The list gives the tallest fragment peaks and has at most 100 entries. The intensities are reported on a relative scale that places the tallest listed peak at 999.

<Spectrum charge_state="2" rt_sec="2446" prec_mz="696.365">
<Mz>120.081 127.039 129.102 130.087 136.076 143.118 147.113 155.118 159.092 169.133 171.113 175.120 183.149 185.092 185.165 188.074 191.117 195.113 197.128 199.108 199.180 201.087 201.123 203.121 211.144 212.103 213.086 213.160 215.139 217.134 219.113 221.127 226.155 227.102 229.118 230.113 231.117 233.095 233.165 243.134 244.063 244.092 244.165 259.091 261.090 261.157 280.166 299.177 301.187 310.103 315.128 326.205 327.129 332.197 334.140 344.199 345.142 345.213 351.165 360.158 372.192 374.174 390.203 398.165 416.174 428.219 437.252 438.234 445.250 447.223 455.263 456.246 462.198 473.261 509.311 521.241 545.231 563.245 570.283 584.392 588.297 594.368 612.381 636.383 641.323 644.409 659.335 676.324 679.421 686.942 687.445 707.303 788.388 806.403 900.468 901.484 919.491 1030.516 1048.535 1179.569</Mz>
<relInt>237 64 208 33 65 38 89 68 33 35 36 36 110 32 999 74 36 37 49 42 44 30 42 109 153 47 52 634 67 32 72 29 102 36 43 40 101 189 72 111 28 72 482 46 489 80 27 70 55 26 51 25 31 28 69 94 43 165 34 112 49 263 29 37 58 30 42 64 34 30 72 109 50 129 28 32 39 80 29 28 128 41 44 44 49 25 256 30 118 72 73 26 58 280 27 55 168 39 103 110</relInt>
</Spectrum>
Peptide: IVMELFADQTPK
Assignment confidence: 99%
PTMs: none; Molecular formula: C63H102N14O19S; Calculated mass: 1390.7166 Da; Explained intensity: 74%; Cleavages seen: 9 of 11; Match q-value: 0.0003; Measured neutral mass: 1390.715 Da
Fragment ions: 120.081 = imm F; 129.102 = y1-H2O; 130.087 = y1-NH3; 147.113 = y1; 171.113 = internal TP-CO; 185.165 = a2; 191.117 = internal FA-CO; 199.108 = internal TP; 203.121 = internal VM-CO; 212.103 = internal QT-H2O; 213.160 = b2; 215.139 = internal EL-CO; 219.113 = internal FA; 226.155 = y2-H2O; 230.113 = internal QT; 231.117 = internal VM; 233.095 = internal ME-CO; 233.165 = internal LF-CO; 243.134 = internal EL; 244.092 = internal DQ; 244.165 = y2; 261.090 = internal ME; 261.157 = internal LF; 315.128 = internal ADQ; 327.129 = internal DQT-H2O; 332.197 = internal LFA; 334.140 = internal FAD; 344.199 = b3; 345.142 = internal DQT; 345.213 = y3; 360.158 = internal VME; 372.192 = internal ELF-H2O; 374.174 = internal MEL; 390.203 = internal ELF; 416.174 = internal ADQT; 447.223 = internal LFAD; 455.263 = y4-H2O; 456.246 = y4-NH3; 462.198 = internal FADQ; 521.241 = internal MELF; 570.283 = y5-H2O; 588.297 = y5; 641.323 = y6-H2O; 659.335 = y6; 788.388 = y7-H2O; 806.403 = y7; 901.484 = y8-H2O; 919.491 = y8; 1030.516 = y9-H2O; 1048.535 = y9; 1179.569 = y10

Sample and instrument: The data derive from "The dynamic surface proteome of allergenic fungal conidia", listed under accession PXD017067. The sample: organism: Alternaria alternata; material: resting conidia. The enzyme used for digestion was trypsin. Data acquired on Q Exactive.